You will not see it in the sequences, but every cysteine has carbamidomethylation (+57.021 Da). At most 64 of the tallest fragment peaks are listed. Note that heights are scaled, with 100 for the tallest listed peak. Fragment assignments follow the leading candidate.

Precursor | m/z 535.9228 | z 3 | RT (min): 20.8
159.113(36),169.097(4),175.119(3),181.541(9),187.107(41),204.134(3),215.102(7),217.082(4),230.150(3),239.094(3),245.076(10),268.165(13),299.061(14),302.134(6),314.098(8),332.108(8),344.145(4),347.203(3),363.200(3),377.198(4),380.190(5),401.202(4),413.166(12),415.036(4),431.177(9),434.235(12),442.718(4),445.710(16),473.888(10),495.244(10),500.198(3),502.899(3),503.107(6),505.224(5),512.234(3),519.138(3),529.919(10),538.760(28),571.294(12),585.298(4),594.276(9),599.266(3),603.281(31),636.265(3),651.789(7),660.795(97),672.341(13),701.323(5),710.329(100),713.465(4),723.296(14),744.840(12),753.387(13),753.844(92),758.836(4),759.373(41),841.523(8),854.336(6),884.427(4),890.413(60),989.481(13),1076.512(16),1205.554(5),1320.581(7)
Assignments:
175.119 → y(1) +R
347.203 → y(3) +TA
434.235 → y(4) +S
571.294 → y(5) +H
672.341 → y(6) +T
759.373 → y(7) +S
380.190 → y(7)++
890.413 → y(8) +M
445.710 → y(8)++
989.481 → y(9) +V
495.244 → y(9)++
1076.512 → y(10) +S
538.760 → y(10)++
1205.554 → y(11) +E
603.281 → y(11)++
1320.581 → y(12) +D
660.795 → y(12)++
710.329 → y(13)++ +V
473.888 → y(13)+++
753.844 → y(14)++ +S
502.899 → y(14)+++
187.107 → b(2) +VS
401.202 → b(4) +VD
594.276 → y(11)-H2O++
651.789 → y(12)-H2O++
701.323 → y(13)-H2O++
744.840 → y(14)-H2O++
169.097 → b(2)-H2O
268.165 → b(3)-H2O
512.234 → b(5)-H2O
599.266 → b(6)-H2O
159.113 → a(2)
529.919 → precursor-H2O+++
215.102 → internal VD
217.082 → internal ES
245.076 → internal DE
302.134 → internal SVD
314.098 → internal DES-H2O
332.108 → internal DES
344.145 → internal VDE
431.177 → internal SVDE
Proposed peptide: VSVDESVMSTHSTAR
Probability correct: 99%
Molecular formula: C64H108N20O26S
Monoisotopic mass: 1604.7464 Da
Bond coverage: 13 of 14
Protein's organism: Homo sapiens
Neutral mass: 1604.747 Da

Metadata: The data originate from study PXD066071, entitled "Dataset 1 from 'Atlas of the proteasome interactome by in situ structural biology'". Species of origin: Homo sapiens. Conditions of this sample: treatment: in situ SDA crosslinking with UV; fraction: SEC fraction 10. Proteins were proteolysed with trypsin. Run on Orbitrap Eclipse.